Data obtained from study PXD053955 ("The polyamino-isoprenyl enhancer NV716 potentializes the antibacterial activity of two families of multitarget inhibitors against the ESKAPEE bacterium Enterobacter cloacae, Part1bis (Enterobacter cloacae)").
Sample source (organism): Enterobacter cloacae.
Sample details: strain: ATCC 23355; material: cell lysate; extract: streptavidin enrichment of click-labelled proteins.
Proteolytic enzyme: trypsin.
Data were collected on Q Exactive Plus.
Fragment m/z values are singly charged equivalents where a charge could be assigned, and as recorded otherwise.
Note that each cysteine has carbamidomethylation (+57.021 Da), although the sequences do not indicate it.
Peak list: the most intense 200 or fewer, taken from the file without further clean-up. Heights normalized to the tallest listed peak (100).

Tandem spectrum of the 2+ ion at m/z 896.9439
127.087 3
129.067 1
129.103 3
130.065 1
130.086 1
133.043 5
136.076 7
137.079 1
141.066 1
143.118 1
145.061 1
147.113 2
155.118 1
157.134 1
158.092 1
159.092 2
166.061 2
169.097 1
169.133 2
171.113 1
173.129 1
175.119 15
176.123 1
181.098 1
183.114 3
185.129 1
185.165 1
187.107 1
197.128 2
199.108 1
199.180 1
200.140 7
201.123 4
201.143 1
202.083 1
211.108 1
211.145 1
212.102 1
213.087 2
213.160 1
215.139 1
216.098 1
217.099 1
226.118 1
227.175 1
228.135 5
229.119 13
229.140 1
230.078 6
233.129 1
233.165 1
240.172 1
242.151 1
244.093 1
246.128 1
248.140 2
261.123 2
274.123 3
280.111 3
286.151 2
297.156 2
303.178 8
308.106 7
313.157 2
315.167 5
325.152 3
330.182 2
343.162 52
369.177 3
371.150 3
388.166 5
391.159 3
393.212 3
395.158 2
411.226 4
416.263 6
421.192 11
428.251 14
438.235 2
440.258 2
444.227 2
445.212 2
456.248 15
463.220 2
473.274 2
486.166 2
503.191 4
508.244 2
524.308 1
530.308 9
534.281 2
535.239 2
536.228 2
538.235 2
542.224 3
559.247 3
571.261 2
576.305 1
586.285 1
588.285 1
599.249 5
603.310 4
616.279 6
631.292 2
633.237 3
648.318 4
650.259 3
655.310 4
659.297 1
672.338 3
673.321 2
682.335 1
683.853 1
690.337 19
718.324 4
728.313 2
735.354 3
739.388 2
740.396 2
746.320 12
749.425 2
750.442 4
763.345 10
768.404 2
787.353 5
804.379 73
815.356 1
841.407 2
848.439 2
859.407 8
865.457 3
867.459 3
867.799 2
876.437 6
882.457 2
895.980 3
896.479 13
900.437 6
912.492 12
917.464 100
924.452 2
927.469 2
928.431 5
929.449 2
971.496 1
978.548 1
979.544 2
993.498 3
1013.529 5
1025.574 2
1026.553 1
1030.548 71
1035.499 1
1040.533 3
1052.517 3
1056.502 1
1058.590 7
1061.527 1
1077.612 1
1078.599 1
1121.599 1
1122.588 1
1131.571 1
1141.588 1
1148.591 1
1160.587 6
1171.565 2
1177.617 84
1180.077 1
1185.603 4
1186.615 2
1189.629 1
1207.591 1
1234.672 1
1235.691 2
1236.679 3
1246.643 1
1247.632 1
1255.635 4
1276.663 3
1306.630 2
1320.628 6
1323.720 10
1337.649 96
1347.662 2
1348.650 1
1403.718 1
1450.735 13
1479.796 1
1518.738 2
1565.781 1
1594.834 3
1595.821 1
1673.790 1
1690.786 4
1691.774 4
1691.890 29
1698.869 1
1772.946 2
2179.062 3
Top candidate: LDNLCFIINCNLQR - secure
Mods: only the fixed ones; Monoisotopic mass: 1791.8760 Da; Error: -1.5 ppm; Intensity explained: 70%; Bonds covered: 12 of 13; Measured neutral mass: 1791.873 Da
Peaks accounted for: 917.464 (y7), 1337.649 (y10), 1177.617 (y9), 804.379 (y6), 1030.548 (y8), 343.162 (b3), 690.337 (y5), 175.119 (y1), 456.248 (b4), 428.251 (a4), 1450.735 (y11), 229.119 (b2), 746.320 (b6-17), 421.192 (int LCF), 763.345 (b6), 530.308 (y4), 303.178 (y2), 859.407 (b7-17), 308.106 (int CF), 200.140 (int NL-28), 1320.628 (y10-17), 1160.587 (y9-17), 616.279 (b5), 876.437 (b7), 416.263 (y3), 230.078 (int DN), 900.437 (y7-17), 388.166 (int NLC), 1013.529 (y8-17), 228.135 (int NL), 787.353 (y6-17), 599.249 (b5-17), 315.167 (a3), 133.043 (immonium C(cam)), 503.191 (int DNLC), 201.123 (a2), 280.111 (int CF-28), 274.123 (int LC), 735.354 (a6), 325.152 (b3-18), 534.281 (int LCFI), 286.151 (y2-17), 438.235 (b4-18), 535.239 (int NLCF), 848.439 (a7), 158.092 (y1-17), 176.123 (y1 iso1), 588.285 (a5), 199.180 (int II-28), 202.083 (int DN-28), 242.151 (int LQ), 227.175 (int II), 201.143 (int NL-28 iso1), 211.108 (b2-18), 229.140 (int NL iso1), 246.128 (int LC-28), 971.496 (b8-18)